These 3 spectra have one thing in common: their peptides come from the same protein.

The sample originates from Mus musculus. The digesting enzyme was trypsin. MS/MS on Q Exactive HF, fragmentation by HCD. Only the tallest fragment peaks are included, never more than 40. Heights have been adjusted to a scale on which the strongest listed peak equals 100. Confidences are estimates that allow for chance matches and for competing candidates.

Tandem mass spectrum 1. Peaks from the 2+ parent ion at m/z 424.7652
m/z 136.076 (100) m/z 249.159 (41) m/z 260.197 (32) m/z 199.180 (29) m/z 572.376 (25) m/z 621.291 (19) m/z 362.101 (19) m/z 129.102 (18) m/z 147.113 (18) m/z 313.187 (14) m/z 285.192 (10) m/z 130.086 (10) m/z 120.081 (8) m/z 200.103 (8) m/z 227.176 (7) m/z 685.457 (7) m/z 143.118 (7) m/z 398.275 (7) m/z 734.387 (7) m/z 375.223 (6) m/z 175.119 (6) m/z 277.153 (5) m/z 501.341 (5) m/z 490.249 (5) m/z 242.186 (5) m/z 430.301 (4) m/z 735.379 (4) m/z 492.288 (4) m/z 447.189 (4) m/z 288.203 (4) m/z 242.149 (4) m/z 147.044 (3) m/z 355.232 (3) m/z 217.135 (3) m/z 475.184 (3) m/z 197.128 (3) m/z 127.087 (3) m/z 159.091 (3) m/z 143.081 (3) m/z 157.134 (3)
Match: YLAAGLLK
Match confidence: 99%
Explained peaks: {"y1-H2O": 129.102, "y1-NH3": 130.086, "imm Y": 136.076, "int AA": 143.081, "y1": 147.113, "int LL-CO": 199.180, "int AAG": 200.103, "int LL": 227.176, "int AGL": 242.149, "y2-H2O": 242.186, "a2": 249.159, "y2": 260.197, "b2": 277.153, "int LAAG": 313.187, "int AGLL": 355.232, "y4": 430.301, "y5": 501.341, "y6": 572.376, "y7": 685.457}

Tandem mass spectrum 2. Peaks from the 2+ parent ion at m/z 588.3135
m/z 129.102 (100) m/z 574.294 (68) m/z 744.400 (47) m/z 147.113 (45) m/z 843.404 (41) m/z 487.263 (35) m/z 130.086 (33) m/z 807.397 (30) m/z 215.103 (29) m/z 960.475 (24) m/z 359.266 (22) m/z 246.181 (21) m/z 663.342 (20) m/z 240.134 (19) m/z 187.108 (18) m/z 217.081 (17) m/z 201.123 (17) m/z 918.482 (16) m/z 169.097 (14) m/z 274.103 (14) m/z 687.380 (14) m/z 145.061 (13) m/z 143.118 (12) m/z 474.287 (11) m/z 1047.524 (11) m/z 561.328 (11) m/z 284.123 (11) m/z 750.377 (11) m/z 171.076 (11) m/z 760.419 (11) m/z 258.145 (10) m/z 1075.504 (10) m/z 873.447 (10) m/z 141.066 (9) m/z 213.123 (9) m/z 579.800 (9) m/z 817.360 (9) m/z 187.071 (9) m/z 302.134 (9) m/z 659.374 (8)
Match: KEEEVSN(deam)LVK
Match confidence: 99%
Explained peaks: {"y1-H2O": 129.102, "y1-NH3": 130.086, "y1": 147.113, "b2-H2O": 240.134, "y2": 246.181, "b2": 258.145, "int VSN(deam)-H2O": 284.123, "int VSN(deam)": 302.134, "y3": 359.266, "y4": 474.287, "y5": 561.328, "precursor-NH3 2+": 579.800, "b7": 817.360, "y8": 918.482, "y9": 1047.524}

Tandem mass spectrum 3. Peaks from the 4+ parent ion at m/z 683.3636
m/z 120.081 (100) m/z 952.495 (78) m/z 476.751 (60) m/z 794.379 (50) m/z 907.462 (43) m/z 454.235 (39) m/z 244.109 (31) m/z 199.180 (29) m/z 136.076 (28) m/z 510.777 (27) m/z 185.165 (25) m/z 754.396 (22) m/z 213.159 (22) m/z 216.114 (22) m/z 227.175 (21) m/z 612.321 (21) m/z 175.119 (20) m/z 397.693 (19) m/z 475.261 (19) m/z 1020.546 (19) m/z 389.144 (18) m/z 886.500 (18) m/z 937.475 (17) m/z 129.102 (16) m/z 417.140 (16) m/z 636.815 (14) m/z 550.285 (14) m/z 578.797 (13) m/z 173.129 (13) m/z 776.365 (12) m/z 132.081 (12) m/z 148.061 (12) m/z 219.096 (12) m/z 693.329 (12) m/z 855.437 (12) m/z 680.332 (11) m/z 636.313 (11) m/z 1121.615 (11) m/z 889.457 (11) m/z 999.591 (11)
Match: EHGGSIVNIIVLLNN(deam)GFPTAAHTGAAR
Match confidence: 98%
Explained peaks: {"imm F": 120.081, "y1": 175.119, "int IV-CO": 185.165, "int II-CO": 199.180, "int IV": 213.159, "int II": 227.175, "b8 2+": 397.693, "b9 2+": 454.235, "y5": 475.261, "y10 2+": 476.751, "b10 2+": 510.777, "y11 2+": 550.285, "y12 2+": 578.797, "y6": 612.321, "y13 2+": 636.313, "y13 2+ isotope": 636.815, "b7": 680.332, "y14 2+": 693.329, "y8": 754.396, "b8-H2O": 776.365, "b8": 794.379, "y9": 855.437, "b9-H2O": 889.457, "b9": 907.462, "y10": 952.495, "b10": 1020.546}

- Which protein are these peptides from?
  Peroxisomal trans-2-enoyl-CoA reductase (Pecr, Q99MZ7).

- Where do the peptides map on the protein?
  YLAAGLLK (10-17), KEEEVSNLVK (83-92), EHGGSIVNIIVLLNNGFPTAAHTGAAR (149-175).

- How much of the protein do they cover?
  Out of 303 residues, 45; that is 15%.